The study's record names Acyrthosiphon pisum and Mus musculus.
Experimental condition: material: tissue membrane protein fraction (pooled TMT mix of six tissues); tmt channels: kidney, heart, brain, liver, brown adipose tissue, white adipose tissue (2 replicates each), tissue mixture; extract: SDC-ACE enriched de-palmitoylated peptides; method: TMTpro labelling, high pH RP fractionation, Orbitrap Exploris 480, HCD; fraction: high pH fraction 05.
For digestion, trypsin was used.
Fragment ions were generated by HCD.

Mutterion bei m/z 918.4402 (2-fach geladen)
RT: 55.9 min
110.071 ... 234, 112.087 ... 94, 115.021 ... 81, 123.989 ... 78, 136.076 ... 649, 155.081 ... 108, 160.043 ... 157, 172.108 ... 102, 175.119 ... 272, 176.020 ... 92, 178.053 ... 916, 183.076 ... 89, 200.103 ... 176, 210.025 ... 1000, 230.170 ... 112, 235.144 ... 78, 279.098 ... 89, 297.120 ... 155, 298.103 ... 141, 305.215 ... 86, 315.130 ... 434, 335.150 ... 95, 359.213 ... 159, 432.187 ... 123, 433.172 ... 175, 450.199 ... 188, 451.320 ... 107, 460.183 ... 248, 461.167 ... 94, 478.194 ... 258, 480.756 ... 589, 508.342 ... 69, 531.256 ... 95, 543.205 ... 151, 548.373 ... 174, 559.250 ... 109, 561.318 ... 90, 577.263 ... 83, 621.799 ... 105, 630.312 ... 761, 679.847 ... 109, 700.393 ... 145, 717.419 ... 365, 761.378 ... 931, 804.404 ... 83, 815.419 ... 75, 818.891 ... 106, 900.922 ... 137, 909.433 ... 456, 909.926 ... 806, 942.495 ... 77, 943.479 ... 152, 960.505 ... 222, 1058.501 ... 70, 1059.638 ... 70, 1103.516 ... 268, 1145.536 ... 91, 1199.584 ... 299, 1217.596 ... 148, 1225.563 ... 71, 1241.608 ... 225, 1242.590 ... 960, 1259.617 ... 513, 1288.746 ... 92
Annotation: [(175.119, "y1 +R"), (335.150, "y2 +C(+57.02)"), (717.419, "y5 +LLR"), (960.505, "y7 +QD"), (480.756, "y7²⁺"), (1259.617, "y10 +PSD"), (630.312, "y10²⁺"), (679.847, "y11²⁺ +V"), (761.378, "y12²⁺ +Y"), (818.891, "y13²⁺ +D"), (200.103, "b2 +QA"), (315.130, "b3 +D"), (478.194, "b4 +Y"), (577.263, "b5 +V"), (700.393, "y5-NH3"), (815.419, "y6-NH3"), (942.495, "y7-H2O"), (943.479, "y7-NH3"), (1058.501, "y8-NH3"), (1145.536, "y9-NH3"), (1241.608, "y10-H2O"), (1242.590, "y10-NH3"), (621.799, "y10-NH3²⁺"), (183.076, "b2-NH3"), (297.120, "b3-H2O"), (298.103, "b3-NH3"), (460.183, "b4-H2O"), (461.167, "b4-NH3"), (559.250, "b5-H2O"), (172.108, "a2"), (450.199, "a4"), (909.433, "precursor-H2O²⁺"), (909.926, "precursor-NH3²⁺"), (279.098, "internal-DY"), (543.205, "internal-PSDQD"), (112.087, "imm R-NH3"), (136.076, "imm Y")]
Match: QADYVPSDQDLLRC(+57.02)R
Reliability: 0.99
Modifications: carbamidomethylation on C14
Formula: C76H122N24O27S
Precursor mass error: +1.4 ppm
Share of listed intensity explained: 67%
Bond coverage: 8 of 14
Protein: Guanine nucleotide-binding protein G(s) subunit alpha isoforms XLas (Gnas, Q6R0H7)
Observed mass: 1834.866 Da